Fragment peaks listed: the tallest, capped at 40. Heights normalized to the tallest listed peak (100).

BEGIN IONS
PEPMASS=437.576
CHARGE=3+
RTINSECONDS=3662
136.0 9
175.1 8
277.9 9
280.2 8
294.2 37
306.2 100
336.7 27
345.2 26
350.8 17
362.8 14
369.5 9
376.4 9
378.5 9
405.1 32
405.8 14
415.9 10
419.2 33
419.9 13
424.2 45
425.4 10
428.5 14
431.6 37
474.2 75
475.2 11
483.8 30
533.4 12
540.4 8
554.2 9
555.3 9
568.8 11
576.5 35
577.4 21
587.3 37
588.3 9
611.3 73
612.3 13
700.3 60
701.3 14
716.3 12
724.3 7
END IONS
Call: [TMT6plex]-GHYLHEVAR (prob. 99%)
PTMs: a TMT 6/10/11-plex tag on the N-terminus | Calculated mass: 1309.7094 Da | Bonds covered: 7 of 8 | Species: Rattus norvegicus | Peptide ends: one end was not made by the enzyme
Assigned peaks: 136.0 -> imm. Y, 175.1 -> y1, 294.2 -> b3^2, 306.2 -> y5^2, 345.2 -> y3, 350.8 -> b4^2, 362.8 -> y6^2, 419.2 -> b5^2, 424.2 -> b2, 431.6 -> precursor-H2O^3, 474.2 -> y4, 475.2 -> y4 M+1, 483.8 -> b6^2, 533.4 -> b7^2, 568.8 -> b8^2, 587.3 -> b3, 588.3 -> b3 M+1, 611.3 -> y5, 612.3 -> y5 M+1, 700.3 -> b4, 701.3 -> b4 M+1, 724.3 -> y6

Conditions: The biological material was derived from Rattus norvegicus. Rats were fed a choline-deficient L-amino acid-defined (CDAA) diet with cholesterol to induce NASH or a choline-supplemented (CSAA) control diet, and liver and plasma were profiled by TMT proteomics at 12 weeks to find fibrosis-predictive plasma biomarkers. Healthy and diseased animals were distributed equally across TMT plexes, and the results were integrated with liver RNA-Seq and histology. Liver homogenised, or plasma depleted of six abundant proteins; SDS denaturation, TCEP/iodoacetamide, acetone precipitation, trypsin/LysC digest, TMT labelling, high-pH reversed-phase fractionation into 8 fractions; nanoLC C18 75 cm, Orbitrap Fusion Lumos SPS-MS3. Sample details: strain: Han Wistar (RjHan:WI); time: 12 weeks on diet; diet: CDAA and CSAA animals mixed in one TMT plex. Digestion of the proteins employed trypsin. Acquisition details: instrument Orbitrap Fusion Lumos, fragmentation CID. The fragment scans are low resolution (about ±0.5 m/z).